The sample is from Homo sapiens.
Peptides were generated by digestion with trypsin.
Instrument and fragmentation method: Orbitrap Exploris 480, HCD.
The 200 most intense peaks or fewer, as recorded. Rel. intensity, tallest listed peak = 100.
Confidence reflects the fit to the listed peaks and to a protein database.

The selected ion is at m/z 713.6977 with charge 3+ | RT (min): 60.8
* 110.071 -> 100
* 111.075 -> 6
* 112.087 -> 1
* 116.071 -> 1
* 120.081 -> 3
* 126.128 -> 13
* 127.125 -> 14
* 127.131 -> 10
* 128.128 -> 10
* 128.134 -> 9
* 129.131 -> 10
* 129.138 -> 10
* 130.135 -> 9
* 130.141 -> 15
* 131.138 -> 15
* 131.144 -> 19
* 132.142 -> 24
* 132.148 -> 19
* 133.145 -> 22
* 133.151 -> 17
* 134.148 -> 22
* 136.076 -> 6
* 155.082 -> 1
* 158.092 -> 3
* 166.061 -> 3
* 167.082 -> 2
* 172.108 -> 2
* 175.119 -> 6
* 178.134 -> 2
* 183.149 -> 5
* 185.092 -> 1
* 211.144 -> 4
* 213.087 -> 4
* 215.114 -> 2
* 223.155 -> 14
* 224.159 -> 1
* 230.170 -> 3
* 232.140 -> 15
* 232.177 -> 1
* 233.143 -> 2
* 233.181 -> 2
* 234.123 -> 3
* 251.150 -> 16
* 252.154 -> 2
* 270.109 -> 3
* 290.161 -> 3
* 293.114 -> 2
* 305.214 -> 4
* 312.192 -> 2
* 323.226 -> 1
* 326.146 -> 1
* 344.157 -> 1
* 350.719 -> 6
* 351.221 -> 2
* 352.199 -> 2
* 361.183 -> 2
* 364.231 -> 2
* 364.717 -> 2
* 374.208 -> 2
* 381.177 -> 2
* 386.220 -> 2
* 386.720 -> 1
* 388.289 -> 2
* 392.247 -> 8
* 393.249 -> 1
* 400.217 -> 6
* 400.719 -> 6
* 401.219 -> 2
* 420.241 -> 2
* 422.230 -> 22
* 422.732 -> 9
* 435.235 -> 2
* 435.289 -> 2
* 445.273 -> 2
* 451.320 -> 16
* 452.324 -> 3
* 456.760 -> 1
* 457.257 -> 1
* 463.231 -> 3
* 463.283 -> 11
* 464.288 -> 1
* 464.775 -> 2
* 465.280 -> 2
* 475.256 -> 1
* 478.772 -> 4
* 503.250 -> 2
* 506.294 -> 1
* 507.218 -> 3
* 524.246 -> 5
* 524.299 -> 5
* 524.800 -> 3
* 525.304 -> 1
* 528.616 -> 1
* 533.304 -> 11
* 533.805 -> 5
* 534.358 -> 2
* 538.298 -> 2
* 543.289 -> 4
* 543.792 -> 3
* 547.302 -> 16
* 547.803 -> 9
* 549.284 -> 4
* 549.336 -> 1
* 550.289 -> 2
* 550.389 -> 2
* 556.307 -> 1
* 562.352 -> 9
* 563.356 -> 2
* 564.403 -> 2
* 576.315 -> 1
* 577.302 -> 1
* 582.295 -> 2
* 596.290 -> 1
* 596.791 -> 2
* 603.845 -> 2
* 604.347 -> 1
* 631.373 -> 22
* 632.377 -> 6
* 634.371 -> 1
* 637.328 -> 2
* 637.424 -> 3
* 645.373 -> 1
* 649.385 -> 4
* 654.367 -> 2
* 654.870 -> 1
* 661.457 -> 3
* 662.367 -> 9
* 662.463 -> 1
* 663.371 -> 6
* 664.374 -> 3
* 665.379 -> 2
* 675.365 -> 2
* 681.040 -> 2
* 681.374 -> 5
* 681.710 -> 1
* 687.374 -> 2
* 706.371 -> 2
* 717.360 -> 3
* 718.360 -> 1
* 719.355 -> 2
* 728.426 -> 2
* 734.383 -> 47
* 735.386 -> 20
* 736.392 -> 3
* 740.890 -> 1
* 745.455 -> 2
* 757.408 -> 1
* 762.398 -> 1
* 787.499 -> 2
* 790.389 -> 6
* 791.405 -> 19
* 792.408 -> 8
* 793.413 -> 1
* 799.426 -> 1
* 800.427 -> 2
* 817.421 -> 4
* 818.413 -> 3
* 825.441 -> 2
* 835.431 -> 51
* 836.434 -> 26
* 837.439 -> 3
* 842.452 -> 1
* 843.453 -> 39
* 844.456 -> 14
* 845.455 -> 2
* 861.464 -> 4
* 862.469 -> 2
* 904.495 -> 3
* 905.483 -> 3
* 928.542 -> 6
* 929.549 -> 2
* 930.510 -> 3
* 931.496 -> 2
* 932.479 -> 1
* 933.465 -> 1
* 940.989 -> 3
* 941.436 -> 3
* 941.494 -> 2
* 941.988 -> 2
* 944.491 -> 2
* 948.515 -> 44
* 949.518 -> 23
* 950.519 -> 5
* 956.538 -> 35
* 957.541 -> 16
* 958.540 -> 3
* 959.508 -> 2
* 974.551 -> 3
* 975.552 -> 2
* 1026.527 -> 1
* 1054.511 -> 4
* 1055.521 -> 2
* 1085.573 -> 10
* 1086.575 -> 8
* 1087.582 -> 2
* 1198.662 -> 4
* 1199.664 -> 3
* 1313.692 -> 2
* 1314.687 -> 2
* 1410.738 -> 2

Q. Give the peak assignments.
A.
175.119 y1 +R
232.140 y2 +G
361.183 y3 +E
524.246 y4 +Y
637.328 y5 +I
734.383 y6 +P
835.431 y7 +T
948.515 y8 +I
1085.573 y9 +H
543.289 y9++
1198.662 y10 +L
1313.692 y11 +D
1410.738 y12 +P
392.247 b1 +(tmtpro)-S
463.283 b2 +A
562.352 b3 +V
941.436 b6 +S(ph)PD
1054.511 b7 +L
596.290 b8++ +H
158.092 y1-NH3
215.114 y2-NH3
344.157 y3-NH3
507.218 y4-NH3
717.360 y6-NH3
817.421 y7-H2O
930.510 y8-H2O
931.496 y8-NH3
825.441 y15-H3PO4++
445.273 b2-H2O
631.373 b4-H3PO4
728.426 b5-H3PO4
843.453 b6-H3PO4
956.538 b7-H3PO4
547.302 b8-H3PO4++
603.845 b9-H3PO4++
654.367 b10-H3PO4++
799.426 b12-H2O++
905.483 b14-H3PO4++
435.289 a2
534.358 a3
681.040 precursor-H3PO4+++
183.149 int(PI-CO)
185.092 int(PD-CO)
211.144 int(PI)
213.087 int(PD)
223.155 int(LH-CO)
251.150 int(LH)
293.114 int(YE)
312.192 int(ITP)
352.199 int(HIT)
364.231 int(LHI)
374.208 int(PIY)
463.231 int(PDLH)
465.280 int(LHIT)
475.256 int(TPIY)
503.250 int(PIYE)
576.315 int(PDLHI)
110.071 immonium H
112.087 immonium R-NH3
136.076 immonium Y
305.214 intact tag
126.128 reporter ion
127.125 reporter ion
127.131 reporter ion
128.128 reporter ion
128.134 reporter ion
129.131 reporter ion
129.138 reporter ion
130.135 reporter ion
130.141 reporter ion
131.138 reporter ion
131.144 reporter ion
132.142 reporter ion
132.148 reporter ion
133.145 reporter ion
133.151 reporter ion
134.148 reporter ion
111.075 immonium H M+1
224.159 int(LH-CO) M+1
233.143 y2 M+1
252.154 int(LH) M+1
393.249 b1 M+1
464.288 b2 M+1
543.792 y9++ M+1
547.803 b8-H3PO4++ M+1
563.356 b3 M+1
596.791 b8++ M+1
604.347 b9-H3PO4++ M+1
632.377 b4-H3PO4 M+1
654.870 b10-H3PO4++ M+1
718.360 y6-NH3 M+1
735.386 y6 M+1
736.392 y6 M+2
836.434 y7 M+1
837.439 y7 M+2
844.456 b6-H3PO4 M+1
845.455 b6-H3PO4 M+2
949.518 y8 M+1
950.519 y8 M+2
957.541 b7-H3PO4 M+1
958.540 b7-H3PO4 M+2
1055.521 b7 M+1
1086.575 y9 M+1
1087.582 y9 M+2
1199.664 y10 M+1
1314.687 y11 M+1

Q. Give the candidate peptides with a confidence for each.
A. (tmtpro)-SAVS(ph)PDLHITPIYEGR
Probability: 0.99

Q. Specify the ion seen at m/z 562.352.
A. The ion at m/z 562.352 is b3, corresponding to the first 3 residues (SAV), charge 1+.